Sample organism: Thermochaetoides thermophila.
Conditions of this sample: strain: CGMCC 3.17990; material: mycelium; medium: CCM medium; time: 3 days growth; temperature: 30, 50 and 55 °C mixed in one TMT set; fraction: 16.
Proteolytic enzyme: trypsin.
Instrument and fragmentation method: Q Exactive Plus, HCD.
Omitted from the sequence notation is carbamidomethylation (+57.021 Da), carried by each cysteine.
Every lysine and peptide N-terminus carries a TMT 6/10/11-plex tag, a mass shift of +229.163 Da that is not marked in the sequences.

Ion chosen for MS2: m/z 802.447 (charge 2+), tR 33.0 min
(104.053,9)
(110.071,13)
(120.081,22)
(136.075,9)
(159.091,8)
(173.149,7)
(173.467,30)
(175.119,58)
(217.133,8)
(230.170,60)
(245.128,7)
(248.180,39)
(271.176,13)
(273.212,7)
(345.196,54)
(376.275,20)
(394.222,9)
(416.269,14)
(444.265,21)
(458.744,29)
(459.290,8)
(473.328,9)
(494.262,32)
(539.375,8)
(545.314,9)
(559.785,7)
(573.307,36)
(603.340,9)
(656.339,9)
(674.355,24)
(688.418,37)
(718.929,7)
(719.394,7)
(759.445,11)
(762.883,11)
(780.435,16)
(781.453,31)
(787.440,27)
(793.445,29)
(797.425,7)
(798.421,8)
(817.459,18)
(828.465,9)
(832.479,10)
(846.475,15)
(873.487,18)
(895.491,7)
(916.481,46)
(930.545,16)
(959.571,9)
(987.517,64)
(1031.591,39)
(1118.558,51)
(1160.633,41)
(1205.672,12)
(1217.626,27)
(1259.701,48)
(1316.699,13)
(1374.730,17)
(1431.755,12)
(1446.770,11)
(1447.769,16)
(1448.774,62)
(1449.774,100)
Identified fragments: 175.119 y1, 688.418 y6, 817.459 y7, 930.545 y8, 1031.591 y9, 1160.633 y10, 1259.701 y11, 345.196 b1, 444.265 b2, 573.307 b3, 674.355 b4, 787.440 b5, 916.481 b6, 987.517 b7, 1118.558 b8, 1217.626 b9, 1316.699 b10, 271.176 y2-NH3, 656.339 b4-H2O, 416.269 a2, 545.314 a3, 759.445 a5, 793.445 precursor-H2O²⁺, 104.053 imm M, 230.170 intact tag
Candidates, best first: {"DVETLEAMVVLR": "high"}
Mods: only the fixed ones; Theoretical neutral mass: 1602.8854 Da; Intensity explained: 54%; Species: Chaetomium thermophilum; Residues whose order the peaks leave open: none